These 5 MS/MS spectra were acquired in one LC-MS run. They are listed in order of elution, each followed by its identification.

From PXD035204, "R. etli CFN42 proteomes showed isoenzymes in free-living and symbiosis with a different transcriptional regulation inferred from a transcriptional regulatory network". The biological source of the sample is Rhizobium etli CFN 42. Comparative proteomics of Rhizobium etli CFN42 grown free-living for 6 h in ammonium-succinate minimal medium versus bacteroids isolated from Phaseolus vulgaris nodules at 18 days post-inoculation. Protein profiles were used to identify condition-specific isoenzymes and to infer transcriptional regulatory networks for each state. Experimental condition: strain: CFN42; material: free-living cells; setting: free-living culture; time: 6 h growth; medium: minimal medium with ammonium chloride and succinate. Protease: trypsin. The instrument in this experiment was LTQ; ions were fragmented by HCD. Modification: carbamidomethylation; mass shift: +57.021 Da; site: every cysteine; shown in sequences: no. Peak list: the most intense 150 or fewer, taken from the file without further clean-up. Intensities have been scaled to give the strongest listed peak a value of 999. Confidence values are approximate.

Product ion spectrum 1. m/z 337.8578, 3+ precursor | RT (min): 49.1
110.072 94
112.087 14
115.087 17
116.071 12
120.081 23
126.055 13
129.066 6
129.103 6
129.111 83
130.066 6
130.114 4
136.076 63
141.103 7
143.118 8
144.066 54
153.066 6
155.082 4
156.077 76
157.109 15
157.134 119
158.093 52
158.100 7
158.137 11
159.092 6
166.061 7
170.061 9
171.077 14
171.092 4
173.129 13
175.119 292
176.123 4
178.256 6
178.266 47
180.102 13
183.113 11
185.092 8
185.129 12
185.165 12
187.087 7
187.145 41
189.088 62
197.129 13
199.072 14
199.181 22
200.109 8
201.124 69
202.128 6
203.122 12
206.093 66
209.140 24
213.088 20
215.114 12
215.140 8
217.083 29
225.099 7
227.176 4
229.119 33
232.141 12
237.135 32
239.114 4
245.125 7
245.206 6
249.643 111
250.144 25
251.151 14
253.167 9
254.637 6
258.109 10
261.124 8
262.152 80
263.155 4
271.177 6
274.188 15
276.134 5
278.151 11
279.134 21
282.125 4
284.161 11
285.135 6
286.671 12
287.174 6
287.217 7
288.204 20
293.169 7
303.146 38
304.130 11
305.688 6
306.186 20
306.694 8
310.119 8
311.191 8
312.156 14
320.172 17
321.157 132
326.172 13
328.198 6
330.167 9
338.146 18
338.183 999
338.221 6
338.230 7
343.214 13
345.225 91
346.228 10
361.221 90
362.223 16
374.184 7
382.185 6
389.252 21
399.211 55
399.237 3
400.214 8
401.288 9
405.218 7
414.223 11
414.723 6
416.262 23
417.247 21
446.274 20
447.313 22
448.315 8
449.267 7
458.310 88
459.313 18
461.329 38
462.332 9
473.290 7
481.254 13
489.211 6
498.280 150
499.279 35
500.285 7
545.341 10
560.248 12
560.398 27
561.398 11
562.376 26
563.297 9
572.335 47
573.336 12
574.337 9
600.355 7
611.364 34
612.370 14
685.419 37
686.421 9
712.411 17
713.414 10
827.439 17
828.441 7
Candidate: ALDTIHVSR, secure, 99%
Mass error: +0.7 ppm
Peak assignments: y1 (175.119) | y4 (498.280) | a2 (157.134) | y4 2+ (249.643) | imm. H (110.072) | y3 (361.221) | y2 (262.152) | y1-NH3 (158.093) | y4 M+1 (499.279) | y5 (611.364) | y4 2+ M+1 (250.144) | y5 2+ (306.186) | y7 (827.439) | y6 (712.411) | y3 M+1 (362.223) | y1-H2O (157.109) | y5 M+1 (612.370) | imm. R-NH3 (112.087) | LDT-H2O internal (312.156) | y4-NH3 (481.254) | b2 (185.129) | y7 2+ (414.223) | a2 M+1 (158.137) | y6 M+1 (713.414) | LDT internal (330.167) | y2-NH3 (245.125) | y7 M+1 (828.441) | y7-H2O 2+ (405.218) | y4 M+2 (500.285) | y7 2+ M+1 (414.723) | y1 M+1 (176.123) | y2 M+1 (263.155)

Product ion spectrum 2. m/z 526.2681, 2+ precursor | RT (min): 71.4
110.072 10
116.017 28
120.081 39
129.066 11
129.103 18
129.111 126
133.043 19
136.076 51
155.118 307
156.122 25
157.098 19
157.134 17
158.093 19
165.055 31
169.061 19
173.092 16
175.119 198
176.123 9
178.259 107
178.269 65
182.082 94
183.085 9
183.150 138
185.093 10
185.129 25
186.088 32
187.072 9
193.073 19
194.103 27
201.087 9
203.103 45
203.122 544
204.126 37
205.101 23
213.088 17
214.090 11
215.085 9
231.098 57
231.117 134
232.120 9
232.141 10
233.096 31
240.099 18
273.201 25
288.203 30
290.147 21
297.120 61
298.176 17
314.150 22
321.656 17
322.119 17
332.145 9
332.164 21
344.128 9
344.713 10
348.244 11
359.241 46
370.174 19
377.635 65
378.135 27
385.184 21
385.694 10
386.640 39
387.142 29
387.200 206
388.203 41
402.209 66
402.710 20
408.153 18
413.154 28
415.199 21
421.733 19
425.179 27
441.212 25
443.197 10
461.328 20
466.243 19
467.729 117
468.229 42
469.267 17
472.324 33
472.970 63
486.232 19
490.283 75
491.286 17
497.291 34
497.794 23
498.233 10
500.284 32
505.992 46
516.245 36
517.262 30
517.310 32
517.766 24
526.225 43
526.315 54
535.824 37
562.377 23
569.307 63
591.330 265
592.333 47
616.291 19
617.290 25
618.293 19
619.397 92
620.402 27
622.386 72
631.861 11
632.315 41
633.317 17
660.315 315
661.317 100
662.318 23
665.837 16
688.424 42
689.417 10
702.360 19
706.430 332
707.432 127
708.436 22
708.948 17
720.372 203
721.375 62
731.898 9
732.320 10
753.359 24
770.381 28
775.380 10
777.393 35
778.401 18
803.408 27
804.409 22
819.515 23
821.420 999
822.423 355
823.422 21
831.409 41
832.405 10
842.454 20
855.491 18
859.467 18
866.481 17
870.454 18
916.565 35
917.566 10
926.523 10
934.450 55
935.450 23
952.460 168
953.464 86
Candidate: VMTETMAIR, secure, 99%
Mass error: +1.4 ppm
Peak assignments: y7 (821.420) | a2 (203.122) | y7 M+1 (822.423) | y5 (591.330) | y6 (720.372) | y1 (175.119) | y8 (952.460) | b2 (231.117) | y8-H2O 2+ (467.729) | y8 M+1 (953.464) | y4 (490.283) | y7-H2O 2+ (402.209) | y6 M+1 (721.375) | TE internal (231.098) | y8-H2O (934.450) | y5 M+1 (592.333) | y3 (359.241) | TE-CO internal (203.103) | y8-H2O 2+ M+1 (468.229) | a2 M+1 (204.126) | MT internal (233.096) | parent-H2O 2+ (517.262) | y2 (288.203) | y7-H2O (803.408) | AI internal (185.129) | parent-H2O 2+ M+1 (517.766) | MT-CO internal (205.101) | y8-H2O M+1 (935.450) | y7-H2O M+1 (804.409) | b3-H2O (314.150) | b3 (332.164) | y7 M+2 (823.422) | y7-H2O 2+ M+1 (402.710) | y6-H2O (702.360) | y1-NH3 (158.093) | AI-CO internal (157.134) | TE-H2O internal (213.088) | y4 M+1 (491.286) | b4-H2O (443.197) | y1 M+1 (176.123) | MT-H2O internal (215.085) | TET internal (332.145) | b2 M+1 (232.120)

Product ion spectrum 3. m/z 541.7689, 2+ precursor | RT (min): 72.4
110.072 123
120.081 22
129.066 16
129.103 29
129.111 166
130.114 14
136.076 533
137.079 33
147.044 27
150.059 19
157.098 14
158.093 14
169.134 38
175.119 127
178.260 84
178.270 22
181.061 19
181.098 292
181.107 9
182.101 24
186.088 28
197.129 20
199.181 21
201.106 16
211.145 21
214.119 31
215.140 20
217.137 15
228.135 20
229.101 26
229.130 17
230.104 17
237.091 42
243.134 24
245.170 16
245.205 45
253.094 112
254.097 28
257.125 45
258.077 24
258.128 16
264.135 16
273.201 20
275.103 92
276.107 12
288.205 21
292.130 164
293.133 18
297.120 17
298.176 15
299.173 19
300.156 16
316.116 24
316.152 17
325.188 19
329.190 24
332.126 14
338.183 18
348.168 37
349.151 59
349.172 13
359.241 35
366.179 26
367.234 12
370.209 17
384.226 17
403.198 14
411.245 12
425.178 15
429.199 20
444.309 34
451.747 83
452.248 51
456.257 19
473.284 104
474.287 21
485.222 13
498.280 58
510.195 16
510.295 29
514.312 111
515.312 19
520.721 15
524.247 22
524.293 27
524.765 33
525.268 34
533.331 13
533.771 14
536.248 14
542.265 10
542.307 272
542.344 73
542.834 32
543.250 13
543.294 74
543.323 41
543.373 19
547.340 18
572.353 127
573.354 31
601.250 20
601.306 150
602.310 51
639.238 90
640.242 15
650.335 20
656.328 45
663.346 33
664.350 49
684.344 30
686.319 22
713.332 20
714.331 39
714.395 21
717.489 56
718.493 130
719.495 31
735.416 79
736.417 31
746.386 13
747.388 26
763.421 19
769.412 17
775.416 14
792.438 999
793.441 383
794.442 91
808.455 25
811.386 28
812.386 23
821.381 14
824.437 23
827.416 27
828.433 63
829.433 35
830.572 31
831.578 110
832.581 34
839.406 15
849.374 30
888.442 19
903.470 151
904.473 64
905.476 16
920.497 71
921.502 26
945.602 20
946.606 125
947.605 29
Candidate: AGQLLDYM(+15.99)R, probable, 85%; alternatively anything else, outside chance, 15%
Mass error: +0.6 ppm
Peak assignments: imm. Y (136.076) | y1 (175.119) | b3 (257.125) | imm. Y M+1 (137.079) | y5 (713.332) | b4 (370.209) | a3 (229.130) | b2 (129.066) | b3 M+1 (258.128) | y4-CH4SO (536.248) | y1-NH3 (158.093) | y3 (485.222)

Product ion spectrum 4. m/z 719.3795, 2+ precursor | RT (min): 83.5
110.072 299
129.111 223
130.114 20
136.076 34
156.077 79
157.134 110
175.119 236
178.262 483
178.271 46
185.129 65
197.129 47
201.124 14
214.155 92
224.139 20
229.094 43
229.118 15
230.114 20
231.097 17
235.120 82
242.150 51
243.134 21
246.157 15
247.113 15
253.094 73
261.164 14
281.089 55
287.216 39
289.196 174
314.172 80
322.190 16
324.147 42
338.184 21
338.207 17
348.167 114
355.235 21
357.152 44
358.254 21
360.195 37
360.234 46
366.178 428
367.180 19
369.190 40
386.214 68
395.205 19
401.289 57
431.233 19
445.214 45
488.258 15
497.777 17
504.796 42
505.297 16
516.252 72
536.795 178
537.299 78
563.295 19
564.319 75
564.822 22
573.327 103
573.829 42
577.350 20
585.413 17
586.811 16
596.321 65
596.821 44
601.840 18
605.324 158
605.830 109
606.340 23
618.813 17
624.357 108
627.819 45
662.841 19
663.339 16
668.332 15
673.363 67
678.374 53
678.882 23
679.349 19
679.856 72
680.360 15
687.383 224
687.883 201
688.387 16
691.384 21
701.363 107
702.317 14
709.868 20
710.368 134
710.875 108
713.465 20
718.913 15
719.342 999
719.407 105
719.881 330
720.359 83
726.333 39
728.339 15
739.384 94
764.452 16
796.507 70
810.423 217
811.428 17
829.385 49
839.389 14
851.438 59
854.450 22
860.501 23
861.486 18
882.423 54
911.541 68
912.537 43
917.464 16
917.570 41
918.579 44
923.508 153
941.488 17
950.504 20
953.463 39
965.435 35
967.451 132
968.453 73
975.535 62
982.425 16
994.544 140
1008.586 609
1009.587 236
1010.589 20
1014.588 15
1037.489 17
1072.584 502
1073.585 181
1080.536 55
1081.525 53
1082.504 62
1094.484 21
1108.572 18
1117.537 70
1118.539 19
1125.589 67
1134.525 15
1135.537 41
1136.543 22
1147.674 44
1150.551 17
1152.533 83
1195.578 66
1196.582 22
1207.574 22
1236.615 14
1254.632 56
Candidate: LDHPDM(+15.99)QAILLR, secure, 99%
Mass error: -0.1 ppm
Peak assignments: y9-CH4SO (1008.586) | y9 (1072.584) | b3 (366.178) | imm. H (110.072) | y1 (175.119) | y9-CH4SO M+1 (1009.587) | parent-CH4SO 2+ (687.383) | parent-CH4SO 2+ M+1 (687.883) | y9 M+1 (1073.585) | y9 2+ (536.795) | y10 2+ (605.324) | parent-H2O 2+ (710.368) | b3-H2O (348.167) | y10 2+ M+1 (605.830) | parent-H2O 2+ M+1 (710.875) | y10-CH4SO 2+ (573.327) | y9 2+ M+1 (537.299) | y7-CH4SO (796.507) | y10-H2O 2+ (596.321) | y8 (975.535) | y3 (401.289) | b4-H2O (445.214) | y10-H2O 2+ M+1 (596.821) | y9-CH4SO 2+ (504.796) | y10-CH4SO 2+ M+1 (573.829) | y7 (860.501) | a3 (338.184) | y9-CH4SO M+2 (1010.589) | y6 (713.465) | b3 M+1 (367.180) | y11 2+ (662.841) | y5 (585.413) | b9 (1037.489) | b10 (1150.551) | parent-CH4SO 2+ M+2 (688.387) | y9-CH4SO 2+ M+1 (505.297) | y11 2+ M+1 (663.339) | b2 (229.118) | a2 (201.124)
Likely also present: AIEMAIADHAAVAR (2+), giving b2 (185.129) | y2 (246.157) | b3 (314.172) | b5 (516.252) | y6 (624.357) | y7 (739.384) | y8 (810.423) | y9 (923.508) | y10 (994.544) | y11 (1125.589) | y12 (1254.632)

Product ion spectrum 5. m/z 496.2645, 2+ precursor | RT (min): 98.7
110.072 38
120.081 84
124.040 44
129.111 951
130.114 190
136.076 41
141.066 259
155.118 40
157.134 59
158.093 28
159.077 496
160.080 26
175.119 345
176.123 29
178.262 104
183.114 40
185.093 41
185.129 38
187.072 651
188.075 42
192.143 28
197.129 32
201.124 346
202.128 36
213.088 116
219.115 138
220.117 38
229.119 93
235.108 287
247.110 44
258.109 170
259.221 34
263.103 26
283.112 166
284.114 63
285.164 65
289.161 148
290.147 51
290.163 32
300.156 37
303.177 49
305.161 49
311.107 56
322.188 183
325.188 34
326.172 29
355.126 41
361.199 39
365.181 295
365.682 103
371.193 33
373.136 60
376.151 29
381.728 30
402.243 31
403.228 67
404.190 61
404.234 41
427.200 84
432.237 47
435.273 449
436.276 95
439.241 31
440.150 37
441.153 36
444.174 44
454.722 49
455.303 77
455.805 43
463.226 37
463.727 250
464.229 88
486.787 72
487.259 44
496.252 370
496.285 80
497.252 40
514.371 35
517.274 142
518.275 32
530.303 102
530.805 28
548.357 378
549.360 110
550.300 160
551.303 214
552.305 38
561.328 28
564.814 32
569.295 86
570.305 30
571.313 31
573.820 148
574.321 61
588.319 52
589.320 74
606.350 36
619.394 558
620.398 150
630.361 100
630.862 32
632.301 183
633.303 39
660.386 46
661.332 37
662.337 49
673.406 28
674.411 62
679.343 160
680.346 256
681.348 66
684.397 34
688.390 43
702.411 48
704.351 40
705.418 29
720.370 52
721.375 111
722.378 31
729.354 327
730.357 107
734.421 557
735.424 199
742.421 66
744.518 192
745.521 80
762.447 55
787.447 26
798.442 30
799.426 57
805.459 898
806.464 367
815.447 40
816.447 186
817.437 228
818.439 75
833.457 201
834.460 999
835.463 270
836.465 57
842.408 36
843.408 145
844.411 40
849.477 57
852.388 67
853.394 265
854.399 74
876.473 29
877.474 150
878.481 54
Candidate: GEADAIIFR, secure, 99%
Mass error: +1.0 ppm
Peak assignments: y7 (805.459) | b2 (187.072) | y5 (619.394) | y6 (734.421) | a2 (159.077) | y3 (435.273) | y4 (548.357) | y7 M+1 (806.464) | y1 (175.119) | y6 M+1 (735.424) | y2 (322.188) | b3 (258.109) | y5 M+1 (620.398) | y4 M+1 (549.360) | y3 M+1 (436.276) | imm. F (120.081) | b4 (373.136) | y2-NH3 (305.161) | parent-H2O 2+ (487.259) | b5 (444.174) | b2 M+1 (188.075) | b4-H2O (355.126) | DAI internal (300.156) | ADAI internal (371.193) | y1 M+1 (176.123) | y1-NH3 (158.093) | y7-H2O (787.447) | a2 M+1 (160.080)
Likely also present: M(+15.99)YEFLDR (2+), giving y2 (290.147) | b2 (311.107) | y3 (403.228) | b3 (440.150) | y4 (550.300) | y5 (679.343) | y6 (842.408)